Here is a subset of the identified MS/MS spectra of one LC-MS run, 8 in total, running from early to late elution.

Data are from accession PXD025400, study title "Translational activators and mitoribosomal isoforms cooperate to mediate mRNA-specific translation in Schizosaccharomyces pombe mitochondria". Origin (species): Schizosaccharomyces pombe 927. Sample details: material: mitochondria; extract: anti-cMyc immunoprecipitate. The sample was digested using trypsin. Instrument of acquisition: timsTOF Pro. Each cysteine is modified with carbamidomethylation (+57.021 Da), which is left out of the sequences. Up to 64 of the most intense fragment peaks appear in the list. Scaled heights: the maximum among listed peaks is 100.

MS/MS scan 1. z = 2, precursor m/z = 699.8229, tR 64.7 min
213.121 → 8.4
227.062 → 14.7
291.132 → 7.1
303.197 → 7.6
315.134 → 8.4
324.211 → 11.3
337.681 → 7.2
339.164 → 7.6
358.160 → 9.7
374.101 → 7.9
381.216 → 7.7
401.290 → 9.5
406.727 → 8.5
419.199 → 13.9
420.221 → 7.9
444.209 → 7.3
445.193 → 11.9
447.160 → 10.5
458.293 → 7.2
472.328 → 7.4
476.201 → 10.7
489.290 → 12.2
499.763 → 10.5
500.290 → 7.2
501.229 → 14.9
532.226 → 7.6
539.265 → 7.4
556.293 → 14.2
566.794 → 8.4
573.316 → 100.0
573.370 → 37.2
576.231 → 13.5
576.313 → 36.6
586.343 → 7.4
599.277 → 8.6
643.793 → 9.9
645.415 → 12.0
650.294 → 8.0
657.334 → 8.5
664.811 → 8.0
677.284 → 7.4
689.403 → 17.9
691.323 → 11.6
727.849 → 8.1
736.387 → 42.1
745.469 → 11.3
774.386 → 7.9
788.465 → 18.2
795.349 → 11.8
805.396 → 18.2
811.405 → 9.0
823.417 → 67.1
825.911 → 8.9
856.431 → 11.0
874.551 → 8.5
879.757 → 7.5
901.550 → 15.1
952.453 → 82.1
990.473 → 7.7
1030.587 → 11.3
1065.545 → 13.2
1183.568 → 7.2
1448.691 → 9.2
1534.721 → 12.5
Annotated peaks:
ion	m/z
y5	573.32
y6 +Y	736.39
y7 +S	823.42
y8 +E	952.45
y9 +L	1065.55
b5	576.23
y5-17	556.29
y7-18	805.40
prec-17(2+)	691.32
DLE internal	358.16
SDLE internal	445.19
Best candidate: MSDLESYPAVMR
Est. probability: 90%
Source protein: Chromatin structure-remodeling complex subunit snf21 (snf21, Q9UTN6) | Residues: 165-176 | Neutral mass: 1397.631 Da

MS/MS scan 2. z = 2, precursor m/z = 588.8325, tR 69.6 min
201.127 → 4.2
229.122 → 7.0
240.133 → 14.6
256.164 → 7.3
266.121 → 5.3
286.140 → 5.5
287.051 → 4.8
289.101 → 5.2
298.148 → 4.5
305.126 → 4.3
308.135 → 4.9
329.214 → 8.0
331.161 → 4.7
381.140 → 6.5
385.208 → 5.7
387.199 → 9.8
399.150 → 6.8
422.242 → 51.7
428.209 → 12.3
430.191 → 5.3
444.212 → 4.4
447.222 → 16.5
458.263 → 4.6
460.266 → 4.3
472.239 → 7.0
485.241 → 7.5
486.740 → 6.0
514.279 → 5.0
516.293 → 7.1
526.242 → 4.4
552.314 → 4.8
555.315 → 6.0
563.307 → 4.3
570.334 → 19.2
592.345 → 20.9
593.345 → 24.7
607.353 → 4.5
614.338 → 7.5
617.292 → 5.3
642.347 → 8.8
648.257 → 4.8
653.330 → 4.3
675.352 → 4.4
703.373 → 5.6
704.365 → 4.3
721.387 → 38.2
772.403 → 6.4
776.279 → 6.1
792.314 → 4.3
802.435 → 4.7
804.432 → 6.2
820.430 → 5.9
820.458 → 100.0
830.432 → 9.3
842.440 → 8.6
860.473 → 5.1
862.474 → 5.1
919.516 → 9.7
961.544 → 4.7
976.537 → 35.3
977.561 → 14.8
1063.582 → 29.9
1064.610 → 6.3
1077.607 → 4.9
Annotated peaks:
ion	m/z
y3 +FQK	422.24
y5 +GI	592.35
y6 +E	721.39
y7 +V	820.46
y8 +V	919.52
y8(2+)	460.27
y9 +G	976.54
y10 +S	1063.58
b7	642.35
y6-18	703.37
y6-17	704.37
y7-18	802.44
b3-18	240.13
GVV internal	256.16
VEG internal	286.14
GVVE internal	385.21
EGIF internal	447.22
Best candidate: LSGVVEGIFQK
Est. probability: 99%
Source protein: 26S proteasome regulatory subunit rpn2 (rpn2, O74762) | Residues: 138-148 | Neutral mass: 1175.650 Da

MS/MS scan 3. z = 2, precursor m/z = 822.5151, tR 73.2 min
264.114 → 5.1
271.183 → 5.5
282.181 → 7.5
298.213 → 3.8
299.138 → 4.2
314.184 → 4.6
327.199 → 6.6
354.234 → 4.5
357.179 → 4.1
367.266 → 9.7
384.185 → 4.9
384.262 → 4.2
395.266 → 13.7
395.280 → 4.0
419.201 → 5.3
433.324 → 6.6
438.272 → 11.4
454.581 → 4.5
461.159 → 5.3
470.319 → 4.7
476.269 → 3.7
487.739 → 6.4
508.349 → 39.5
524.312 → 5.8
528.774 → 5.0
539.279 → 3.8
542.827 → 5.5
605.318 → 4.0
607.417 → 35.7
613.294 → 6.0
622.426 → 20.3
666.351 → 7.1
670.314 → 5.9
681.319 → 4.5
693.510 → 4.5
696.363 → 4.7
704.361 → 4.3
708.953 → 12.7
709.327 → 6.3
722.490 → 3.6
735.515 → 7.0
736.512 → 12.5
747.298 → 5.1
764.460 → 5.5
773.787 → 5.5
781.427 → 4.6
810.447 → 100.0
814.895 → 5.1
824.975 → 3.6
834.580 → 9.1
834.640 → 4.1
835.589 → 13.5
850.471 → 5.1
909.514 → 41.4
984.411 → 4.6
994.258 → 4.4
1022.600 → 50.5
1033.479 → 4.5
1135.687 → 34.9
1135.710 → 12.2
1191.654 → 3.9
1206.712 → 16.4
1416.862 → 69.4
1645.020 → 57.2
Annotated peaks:
ion	m/z
y7	810.45
y8 +V	909.51
y9 +I	1022.60
y10 +I	1135.69
y11 +A	1206.71
y13 +PL	1416.86
b6	622.43
b7 +I	735.52
b8 +V	834.58
y6-17	696.36
y14-17(2+)	764.46
PLA internal	282.18
LAI internal	298.21
PLAI internal	395.27
PLAII internal	508.35
PLAIIV internal	607.42
Best candidate: VKPLAIIVPNEPVVR
Est. probability: 90%
Source protein: Long-chain-fatty-acid--CoA ligase 1 (lcf1, O60135) | Residues: 573-587 | Neutral mass: 1643.016 Da

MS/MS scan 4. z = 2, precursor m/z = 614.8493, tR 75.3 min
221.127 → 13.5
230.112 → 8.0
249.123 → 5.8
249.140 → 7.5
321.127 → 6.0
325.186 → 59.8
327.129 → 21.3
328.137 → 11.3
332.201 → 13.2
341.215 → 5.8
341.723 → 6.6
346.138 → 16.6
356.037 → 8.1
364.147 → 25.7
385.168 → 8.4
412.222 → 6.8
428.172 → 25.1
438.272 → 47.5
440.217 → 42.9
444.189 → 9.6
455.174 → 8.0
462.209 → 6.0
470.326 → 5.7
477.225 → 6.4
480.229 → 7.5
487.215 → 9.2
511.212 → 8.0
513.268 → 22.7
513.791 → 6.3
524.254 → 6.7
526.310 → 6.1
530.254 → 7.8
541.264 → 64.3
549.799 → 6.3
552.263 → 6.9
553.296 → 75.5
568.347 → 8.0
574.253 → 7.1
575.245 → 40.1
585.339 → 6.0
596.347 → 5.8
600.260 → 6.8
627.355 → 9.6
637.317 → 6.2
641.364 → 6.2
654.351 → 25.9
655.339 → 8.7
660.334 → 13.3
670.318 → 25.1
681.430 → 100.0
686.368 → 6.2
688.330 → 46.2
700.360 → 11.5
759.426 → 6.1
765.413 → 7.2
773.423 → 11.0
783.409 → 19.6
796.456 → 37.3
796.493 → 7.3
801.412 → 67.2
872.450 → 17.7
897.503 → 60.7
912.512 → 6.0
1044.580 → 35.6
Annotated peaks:
ion	m/z
y4	470.33
y6 +PN	681.43
y6(2+)	341.22
y7 +D	796.46
y8 +T	897.50
y9 +F	1044.58
b3 +AIF	332.20
b8	872.45
y9-18(2+)	513.79
b5-18	530.25
PNL internal	325.19
DPN internal	327.13
FTD-18 internal	346.14
FTD internal	364.15
PNLI internal	438.27
DPNL internal	440.22
Best candidate: AIFTDPNLIPK
Est. probability: 99%
Source protein: Long-chain-fatty-acid--CoA ligase 2 (lcf2, Q9P7D7) | Residues: 175-185 | Neutral mass: 1227.684 Da

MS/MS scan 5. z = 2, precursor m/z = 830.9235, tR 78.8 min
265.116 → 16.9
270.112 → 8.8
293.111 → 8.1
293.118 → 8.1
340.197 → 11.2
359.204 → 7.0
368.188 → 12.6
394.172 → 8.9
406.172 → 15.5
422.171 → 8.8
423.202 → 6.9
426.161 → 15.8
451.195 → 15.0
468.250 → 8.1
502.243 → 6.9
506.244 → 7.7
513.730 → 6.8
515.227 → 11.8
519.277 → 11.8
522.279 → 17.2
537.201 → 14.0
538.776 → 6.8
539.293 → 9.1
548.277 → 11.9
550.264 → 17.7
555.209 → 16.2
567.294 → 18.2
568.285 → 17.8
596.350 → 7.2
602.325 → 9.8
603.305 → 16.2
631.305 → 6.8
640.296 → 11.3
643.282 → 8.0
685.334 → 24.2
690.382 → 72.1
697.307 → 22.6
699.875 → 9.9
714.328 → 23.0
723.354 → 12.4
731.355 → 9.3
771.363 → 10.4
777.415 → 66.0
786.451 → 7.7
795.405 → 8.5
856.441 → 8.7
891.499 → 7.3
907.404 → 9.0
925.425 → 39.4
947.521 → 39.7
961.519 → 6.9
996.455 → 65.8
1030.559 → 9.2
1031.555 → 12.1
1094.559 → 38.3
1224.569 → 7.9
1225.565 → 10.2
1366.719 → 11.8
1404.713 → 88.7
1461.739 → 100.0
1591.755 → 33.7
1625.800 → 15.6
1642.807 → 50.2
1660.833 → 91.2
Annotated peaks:
ion	m/z
y6	690.38
y7 +S	777.42
y9 +GI	947.52
y10 +M[Oxidation]	1094.56
y13 +PNV	1404.71
y14 +G	1461.74
y15(2+) +Q	795.41
b6	567.29
b7 +M[Oxidation]	714.33
y10-64	1030.56
y10-18(2+)	538.78
b5-17	451.20
b6-17	550.26
b7-17	697.31
a6	539.29
prec	1660.83
PNVM[Oxidation]G internal	515.23
Best candidate: AQGPNVM[Oxidation]GISPADFIK
Est. probability: 90%
Source protein: Chromatin structure-remodeling complex subunit rsc9 (rsc9, Q9P7W8) | Residues: 562-577 | Neutral mass: 1659.832 Da

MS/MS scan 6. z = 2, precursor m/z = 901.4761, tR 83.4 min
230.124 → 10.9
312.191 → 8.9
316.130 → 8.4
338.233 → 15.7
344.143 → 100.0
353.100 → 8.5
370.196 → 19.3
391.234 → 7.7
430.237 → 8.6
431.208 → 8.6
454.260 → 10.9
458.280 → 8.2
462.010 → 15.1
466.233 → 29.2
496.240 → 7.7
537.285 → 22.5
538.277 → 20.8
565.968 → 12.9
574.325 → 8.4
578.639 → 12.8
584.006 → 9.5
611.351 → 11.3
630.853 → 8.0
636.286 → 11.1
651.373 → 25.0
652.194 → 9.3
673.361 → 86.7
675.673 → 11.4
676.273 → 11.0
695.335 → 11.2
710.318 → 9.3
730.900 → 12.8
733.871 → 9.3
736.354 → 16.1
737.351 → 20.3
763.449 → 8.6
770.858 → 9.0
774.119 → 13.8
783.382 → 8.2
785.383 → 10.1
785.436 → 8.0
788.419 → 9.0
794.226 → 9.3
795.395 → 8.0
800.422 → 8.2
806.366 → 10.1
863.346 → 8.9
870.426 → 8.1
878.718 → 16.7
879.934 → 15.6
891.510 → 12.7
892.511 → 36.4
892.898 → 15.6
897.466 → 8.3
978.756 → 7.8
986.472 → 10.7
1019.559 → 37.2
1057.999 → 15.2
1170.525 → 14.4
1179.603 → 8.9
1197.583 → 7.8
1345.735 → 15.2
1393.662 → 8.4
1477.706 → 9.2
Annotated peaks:
ion	m/z
y3 +QYR	466.23
y4 +A	537.29
y6 +LL	763.45
y7 +Q	891.51
y8 +Q	1019.56
y9(2+) +Q	574.33
y11 +PT	1345.74
y11(2+)	673.36
b3 +DLD	344.14
b7	783.38
LPT internal	312.19
Best candidate: DLDLPTQQQLLAQYR
Est. probability: 99%
Source protein: Protein sey1 (sey1, Q9UTE0) | Residues: 276-290 | Neutral mass: 1800.938 Da

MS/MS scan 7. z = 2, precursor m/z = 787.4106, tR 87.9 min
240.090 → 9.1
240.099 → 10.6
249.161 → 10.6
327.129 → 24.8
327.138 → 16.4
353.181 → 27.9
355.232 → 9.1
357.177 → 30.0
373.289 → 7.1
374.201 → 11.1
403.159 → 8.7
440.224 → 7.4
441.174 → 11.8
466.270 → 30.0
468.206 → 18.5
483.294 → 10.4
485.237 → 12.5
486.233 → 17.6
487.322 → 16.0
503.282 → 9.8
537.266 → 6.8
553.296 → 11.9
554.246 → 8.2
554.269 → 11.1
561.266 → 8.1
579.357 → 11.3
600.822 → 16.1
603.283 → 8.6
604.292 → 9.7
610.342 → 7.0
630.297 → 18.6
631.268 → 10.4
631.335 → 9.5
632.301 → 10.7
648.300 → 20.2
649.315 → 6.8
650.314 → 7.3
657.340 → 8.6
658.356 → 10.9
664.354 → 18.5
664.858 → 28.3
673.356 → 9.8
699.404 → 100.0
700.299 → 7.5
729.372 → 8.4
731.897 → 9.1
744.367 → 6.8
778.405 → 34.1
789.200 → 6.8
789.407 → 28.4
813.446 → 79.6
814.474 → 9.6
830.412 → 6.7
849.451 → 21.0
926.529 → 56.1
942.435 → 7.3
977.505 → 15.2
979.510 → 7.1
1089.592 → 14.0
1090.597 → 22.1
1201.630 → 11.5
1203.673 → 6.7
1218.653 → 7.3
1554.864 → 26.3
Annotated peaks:
ion	m/z
y4	487.32
y6 +PD	699.40
y7 +N	813.45
y8 +I	926.53
y9 +Y	1089.59
y11(2+) +QQ	673.36
b3 +DLQ	357.18
b4 +Q	485.24
b5 +Y	648.30
y10-17(2+)	600.82
y11-18(2+)	664.35
b4-17	468.21
b5-17	631.27
prec-18(2+)	778.41
NPD internal	327.13
NPDN internal	441.17
PDNIL internal	553.30
y11-18(2+) 13C	664.86
Best candidate: DLQQYINPDNILK
Est. probability: 99%
Source protein: CRAL-TRIO domain-containing protein C3H8.02 (SPAC3H8.02, Q10138) | Residues: 308-320 | Neutral mass: 1572.807 Da
Further peaks fit a co-eluting peptide: QLQLLQAFQAGDIK, 2+, precursor 786.94. Ions: b4 483.29, y5 503.28, y8 849.45, y9 977.51, y11 1203.67

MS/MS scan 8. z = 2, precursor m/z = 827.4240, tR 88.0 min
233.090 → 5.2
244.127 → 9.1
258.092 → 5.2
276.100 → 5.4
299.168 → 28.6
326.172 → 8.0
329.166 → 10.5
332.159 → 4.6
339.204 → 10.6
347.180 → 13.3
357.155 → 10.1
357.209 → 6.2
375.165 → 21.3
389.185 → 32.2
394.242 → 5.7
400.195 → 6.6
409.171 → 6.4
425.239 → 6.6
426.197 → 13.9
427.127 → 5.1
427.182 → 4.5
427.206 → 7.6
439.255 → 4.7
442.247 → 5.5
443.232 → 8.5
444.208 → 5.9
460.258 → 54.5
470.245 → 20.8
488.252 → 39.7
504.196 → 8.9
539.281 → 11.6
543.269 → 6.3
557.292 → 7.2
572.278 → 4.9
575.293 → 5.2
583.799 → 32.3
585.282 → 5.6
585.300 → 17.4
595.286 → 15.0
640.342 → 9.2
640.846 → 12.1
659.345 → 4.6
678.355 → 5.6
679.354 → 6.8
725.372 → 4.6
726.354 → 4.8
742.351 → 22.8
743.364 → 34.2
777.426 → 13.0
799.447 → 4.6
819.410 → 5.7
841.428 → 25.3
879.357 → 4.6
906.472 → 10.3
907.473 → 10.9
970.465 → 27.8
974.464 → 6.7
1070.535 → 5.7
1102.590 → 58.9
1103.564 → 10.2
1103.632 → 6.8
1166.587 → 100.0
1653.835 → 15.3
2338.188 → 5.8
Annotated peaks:
ion	m/z
y5	595.29
y6 +F	742.35
y7 +V	841.43
y8 +E	970.47
y10 +PV	1166.59
y10(2+)	583.80
y11(2+) +L	640.34
b3 +VGS	244.13
b4 +M	375.17
b5 +L	488.25
b6 +P	585.30
y6-64	678.36
y7-64	777.43
y8-64	906.47
y10-64	1102.59
y10-17(2+)	575.29
b4-18	357.16
b5-18	470.25
a5	460.26
prec	1653.84
GSM-18 internal	258.09
GSM internal	276.10
PVE internal	326.17
GSML internal	389.19
PVEV internal	425.24
LPVE internal	439.26
y11(2+) 13C	640.85
y8-64 13C	907.47
Best candidate: VGSMLPVEVFSM[Oxidation]SVR
Est. probability: 99%
Source protein: NADPH-dependent 1-acyldihydroxyacetone phosphate reductase (ayr1, Q09851) | Residues: 265-279 | Neutral mass: 1652.833 Da